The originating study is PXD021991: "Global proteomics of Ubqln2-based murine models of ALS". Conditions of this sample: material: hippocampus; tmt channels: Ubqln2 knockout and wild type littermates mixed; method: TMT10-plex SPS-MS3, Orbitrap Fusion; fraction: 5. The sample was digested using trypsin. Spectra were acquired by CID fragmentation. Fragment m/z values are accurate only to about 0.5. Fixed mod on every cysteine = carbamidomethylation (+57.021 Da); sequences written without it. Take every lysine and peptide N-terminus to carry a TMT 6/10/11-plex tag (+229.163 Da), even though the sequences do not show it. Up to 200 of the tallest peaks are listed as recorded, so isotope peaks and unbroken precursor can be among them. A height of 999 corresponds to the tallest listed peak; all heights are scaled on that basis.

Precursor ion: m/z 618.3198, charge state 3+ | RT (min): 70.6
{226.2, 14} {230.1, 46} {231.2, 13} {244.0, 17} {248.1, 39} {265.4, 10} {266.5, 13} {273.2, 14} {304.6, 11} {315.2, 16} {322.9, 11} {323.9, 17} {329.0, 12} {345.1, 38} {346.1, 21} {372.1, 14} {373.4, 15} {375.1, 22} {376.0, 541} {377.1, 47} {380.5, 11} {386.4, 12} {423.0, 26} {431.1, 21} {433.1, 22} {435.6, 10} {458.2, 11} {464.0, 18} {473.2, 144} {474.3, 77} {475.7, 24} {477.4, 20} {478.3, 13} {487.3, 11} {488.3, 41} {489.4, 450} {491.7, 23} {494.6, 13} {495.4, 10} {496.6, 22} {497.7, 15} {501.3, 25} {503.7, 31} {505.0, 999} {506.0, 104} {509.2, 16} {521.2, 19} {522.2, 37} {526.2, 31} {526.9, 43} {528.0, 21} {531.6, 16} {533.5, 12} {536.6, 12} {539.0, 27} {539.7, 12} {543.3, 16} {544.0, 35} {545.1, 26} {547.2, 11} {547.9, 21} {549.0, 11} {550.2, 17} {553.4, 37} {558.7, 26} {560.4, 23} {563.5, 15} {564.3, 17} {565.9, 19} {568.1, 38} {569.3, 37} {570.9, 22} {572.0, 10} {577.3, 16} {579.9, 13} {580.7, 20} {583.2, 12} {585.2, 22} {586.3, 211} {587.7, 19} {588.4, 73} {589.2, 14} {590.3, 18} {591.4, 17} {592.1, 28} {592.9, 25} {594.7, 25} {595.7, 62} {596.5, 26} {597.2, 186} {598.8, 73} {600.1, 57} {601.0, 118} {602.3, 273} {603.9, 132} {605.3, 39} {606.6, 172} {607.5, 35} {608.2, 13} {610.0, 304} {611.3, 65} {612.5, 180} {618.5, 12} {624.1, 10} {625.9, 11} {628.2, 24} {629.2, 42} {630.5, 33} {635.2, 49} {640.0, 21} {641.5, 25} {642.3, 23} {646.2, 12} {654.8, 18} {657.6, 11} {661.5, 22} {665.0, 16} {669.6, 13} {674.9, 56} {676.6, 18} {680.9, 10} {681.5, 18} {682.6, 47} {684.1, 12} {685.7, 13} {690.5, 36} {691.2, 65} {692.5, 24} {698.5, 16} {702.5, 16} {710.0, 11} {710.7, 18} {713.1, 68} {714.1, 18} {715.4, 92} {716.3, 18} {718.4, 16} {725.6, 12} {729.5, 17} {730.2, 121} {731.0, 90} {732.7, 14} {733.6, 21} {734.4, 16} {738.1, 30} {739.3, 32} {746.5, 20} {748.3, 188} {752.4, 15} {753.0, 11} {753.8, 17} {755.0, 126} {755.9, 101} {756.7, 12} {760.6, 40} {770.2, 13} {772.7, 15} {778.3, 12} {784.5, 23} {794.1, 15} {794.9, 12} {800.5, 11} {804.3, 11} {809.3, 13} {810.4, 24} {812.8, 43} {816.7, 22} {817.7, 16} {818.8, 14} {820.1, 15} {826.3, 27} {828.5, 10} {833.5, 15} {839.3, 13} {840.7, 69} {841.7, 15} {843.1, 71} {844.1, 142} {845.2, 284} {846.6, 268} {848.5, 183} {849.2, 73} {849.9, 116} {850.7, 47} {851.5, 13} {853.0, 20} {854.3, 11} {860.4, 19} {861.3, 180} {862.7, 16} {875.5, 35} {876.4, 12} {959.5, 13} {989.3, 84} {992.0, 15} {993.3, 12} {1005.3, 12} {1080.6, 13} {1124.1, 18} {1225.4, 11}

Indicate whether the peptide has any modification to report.
No, nothing to report.

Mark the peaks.
y1 +K 376.0, y2 +P 473.2, y3 +R 629.2, y5 +MT 861.3, y5^2 431.1, y10^2 755.0, b1 +D 345.1, b4 +CPQ 730.2, b5 +D 845.2, b4-NH3 713.1, b8-H2O^2 603.9, y6^2 or b2 505.0, y1 iso1 377.1, b4-NH3 iso1 714.1

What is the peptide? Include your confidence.
DCPQDFMTRPK - 0.99

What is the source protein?
DIS3-like exonuclease 2 (Dis3l2, Q8CI75, Mus musculus), residues 282 to 292.